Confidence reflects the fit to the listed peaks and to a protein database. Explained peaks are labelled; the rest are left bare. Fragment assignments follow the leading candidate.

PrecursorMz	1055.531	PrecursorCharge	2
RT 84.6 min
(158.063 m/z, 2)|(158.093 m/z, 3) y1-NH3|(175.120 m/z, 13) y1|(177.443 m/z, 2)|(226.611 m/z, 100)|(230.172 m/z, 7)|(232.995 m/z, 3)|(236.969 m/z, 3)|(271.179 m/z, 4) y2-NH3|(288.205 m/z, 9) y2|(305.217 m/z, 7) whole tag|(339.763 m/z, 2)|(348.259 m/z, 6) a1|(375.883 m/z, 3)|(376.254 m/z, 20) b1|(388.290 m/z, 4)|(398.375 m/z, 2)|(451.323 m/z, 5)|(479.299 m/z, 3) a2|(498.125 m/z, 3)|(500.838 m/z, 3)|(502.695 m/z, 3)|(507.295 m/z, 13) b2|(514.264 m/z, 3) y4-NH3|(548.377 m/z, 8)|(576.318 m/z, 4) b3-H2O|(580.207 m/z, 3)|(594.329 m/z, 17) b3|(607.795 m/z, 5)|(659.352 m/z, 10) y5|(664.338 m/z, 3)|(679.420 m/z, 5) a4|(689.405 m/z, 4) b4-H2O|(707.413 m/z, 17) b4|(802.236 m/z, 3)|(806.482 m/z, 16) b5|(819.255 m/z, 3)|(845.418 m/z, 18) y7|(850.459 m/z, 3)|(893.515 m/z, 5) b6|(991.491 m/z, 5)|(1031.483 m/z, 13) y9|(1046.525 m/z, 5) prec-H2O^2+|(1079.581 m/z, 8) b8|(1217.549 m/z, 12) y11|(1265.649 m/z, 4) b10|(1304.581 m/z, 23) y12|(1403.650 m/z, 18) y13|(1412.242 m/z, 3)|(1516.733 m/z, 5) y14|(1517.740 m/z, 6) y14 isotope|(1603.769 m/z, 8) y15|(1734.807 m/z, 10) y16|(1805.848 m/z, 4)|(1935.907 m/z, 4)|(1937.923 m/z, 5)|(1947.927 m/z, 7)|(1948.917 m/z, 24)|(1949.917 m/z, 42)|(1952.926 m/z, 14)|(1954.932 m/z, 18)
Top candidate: [TMTpro]-AMSLVSGEGEGEQNEIR (high)
Chemical formula: C80[13C]7H145N23[15N]2O33S
Calculated mass: 2109.0333 Da
Share of listed intensity explained: 49%
Bond coverage: 11 of 16
Measured neutral mass: 2109.047 Da

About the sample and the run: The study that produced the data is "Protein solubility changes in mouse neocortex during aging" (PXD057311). The sample is from Mus musculus. Conditions of this sample: run type: fraction series; material: neocortex; fraction: basic pH fraction 54. Protein cleavage by trypsin. Spectra were recorded on Orbitrap Exploris 480 using HCD fragmentation.